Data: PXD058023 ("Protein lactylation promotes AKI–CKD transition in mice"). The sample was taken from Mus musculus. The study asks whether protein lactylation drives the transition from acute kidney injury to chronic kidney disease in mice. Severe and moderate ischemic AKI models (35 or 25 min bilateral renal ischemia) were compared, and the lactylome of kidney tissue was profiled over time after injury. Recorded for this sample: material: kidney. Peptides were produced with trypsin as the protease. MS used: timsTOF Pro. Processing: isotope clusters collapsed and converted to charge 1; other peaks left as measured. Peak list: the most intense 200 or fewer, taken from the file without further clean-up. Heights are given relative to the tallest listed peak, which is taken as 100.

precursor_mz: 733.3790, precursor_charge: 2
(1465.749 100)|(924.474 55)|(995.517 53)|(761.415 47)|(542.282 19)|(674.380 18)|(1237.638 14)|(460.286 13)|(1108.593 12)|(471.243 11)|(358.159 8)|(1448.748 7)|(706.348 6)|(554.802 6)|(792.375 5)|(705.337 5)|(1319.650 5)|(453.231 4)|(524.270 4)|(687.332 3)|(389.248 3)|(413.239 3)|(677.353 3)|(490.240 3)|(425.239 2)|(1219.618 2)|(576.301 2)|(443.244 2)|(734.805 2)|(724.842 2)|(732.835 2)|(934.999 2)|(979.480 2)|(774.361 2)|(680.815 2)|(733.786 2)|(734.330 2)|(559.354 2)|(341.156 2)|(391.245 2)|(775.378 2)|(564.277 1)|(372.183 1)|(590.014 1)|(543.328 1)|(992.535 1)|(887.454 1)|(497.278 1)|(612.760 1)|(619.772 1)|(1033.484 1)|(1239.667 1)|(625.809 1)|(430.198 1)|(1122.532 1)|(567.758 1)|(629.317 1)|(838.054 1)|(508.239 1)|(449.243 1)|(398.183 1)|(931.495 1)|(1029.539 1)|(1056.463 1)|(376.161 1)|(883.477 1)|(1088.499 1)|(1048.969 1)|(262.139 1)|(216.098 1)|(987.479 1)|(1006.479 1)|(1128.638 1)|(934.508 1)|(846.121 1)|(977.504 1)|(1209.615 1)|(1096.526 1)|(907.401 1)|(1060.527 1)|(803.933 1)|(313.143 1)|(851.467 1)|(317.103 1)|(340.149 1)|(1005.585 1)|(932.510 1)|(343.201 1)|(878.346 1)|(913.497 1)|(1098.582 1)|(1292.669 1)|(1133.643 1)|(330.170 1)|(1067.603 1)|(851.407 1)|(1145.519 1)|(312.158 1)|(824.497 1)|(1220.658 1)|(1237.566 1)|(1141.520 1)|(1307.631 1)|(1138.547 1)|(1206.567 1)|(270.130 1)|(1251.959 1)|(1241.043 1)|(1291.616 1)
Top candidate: EVEIAYSDVAK(+86.04)R
Assignment confidence: probable, 90%
Share of listed intensity explained: 79%; Bonds covered: 9 of 11; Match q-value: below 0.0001; Taxon: Mus musculus; Precursor neutral mass: 1464.743 Da; Order not fixed by the main ion series: E1-V2, K11-R12
Fragment matches: 389.248 y2 +K(+86.04)R, 460.286 y3 +A, 559.354 y4 +V, 674.380 y5 +D, 761.415 y6 +S, 924.474 y7 +Y, 995.517 y8 +A, 1108.593 y9 +I, 554.802 y9²⁺, 1237.638 y10 +E, 358.159 b3 +EVE, 471.243 b4 +I, 542.282 b5 +A, 705.337 b6 +Y, 792.375 b7 +S, 907.401 b8 +D, 977.504 y8-H2O, 1219.618 y10-H2O, 340.149 b3-H2O, 453.231 b4-H2O, 524.270 b5-H2O, 687.332 b6-H2O, 774.361 b7-H2O, 1465.749 prec, 413.239 internal VEIA